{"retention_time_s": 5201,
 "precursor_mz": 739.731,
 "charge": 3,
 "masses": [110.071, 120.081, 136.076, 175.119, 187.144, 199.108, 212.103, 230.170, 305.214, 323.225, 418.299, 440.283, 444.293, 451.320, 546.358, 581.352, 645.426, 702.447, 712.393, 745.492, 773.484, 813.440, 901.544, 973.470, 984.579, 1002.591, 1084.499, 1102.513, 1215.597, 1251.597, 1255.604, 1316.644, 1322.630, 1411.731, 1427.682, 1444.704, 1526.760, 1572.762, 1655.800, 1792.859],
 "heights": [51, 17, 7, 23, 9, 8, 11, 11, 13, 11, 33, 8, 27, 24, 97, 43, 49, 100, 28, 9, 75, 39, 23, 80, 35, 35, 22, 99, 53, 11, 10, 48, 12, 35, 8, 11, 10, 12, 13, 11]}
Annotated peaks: 110.071 is imm(H), 175.119 is y1, 305.214 is cleaved tag, 418.299 is b1, 444.293 is y4, 546.358 is b2, 581.352 is y5, 645.426 is b3, 702.447 is b4, 712.393 is y6, 745.492 is a5, 773.484 is b5, 813.440 is y7, 901.544 is b6, 973.470 is y8, 984.579 is b7-H2O, 1002.591 is b7, 1084.499 is y9-H2O, 1102.513 is y9, 1215.597 is y10, 1316.644 is y11, 1427.682 is y12-NH3, 1444.704 is y12, 1572.762 is y14
Top hit: [TMTpro]-LQVGAQTLEC[Carbamidomethyl]TMHGVLR
Confidence in the match: confident
Other possibilities: none found
Formula: C88[13C]7H162N26[15N]2O28S2; Calculated monoisotopic mass: 2216.1730 Da; Bonds covered: 14 of 16; Measured neutral mass: 2216.171 Da; Residues the ladder does not order: G14-L16

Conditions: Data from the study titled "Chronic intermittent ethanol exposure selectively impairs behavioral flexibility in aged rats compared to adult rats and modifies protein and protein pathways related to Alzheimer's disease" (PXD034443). The analysed material came from Rattus norvegicus. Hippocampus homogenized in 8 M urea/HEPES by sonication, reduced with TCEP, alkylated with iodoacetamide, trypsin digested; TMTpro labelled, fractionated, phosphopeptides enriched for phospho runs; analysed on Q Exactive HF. The sample: material: hippocampus; time: young adult (8 weeks old at start); tmt mix: ethanol gavage and water gavage rats; fraction: 9. Protein cleavage by trypsin. The mass spectrometer used for acquisition was Q Exactive HF.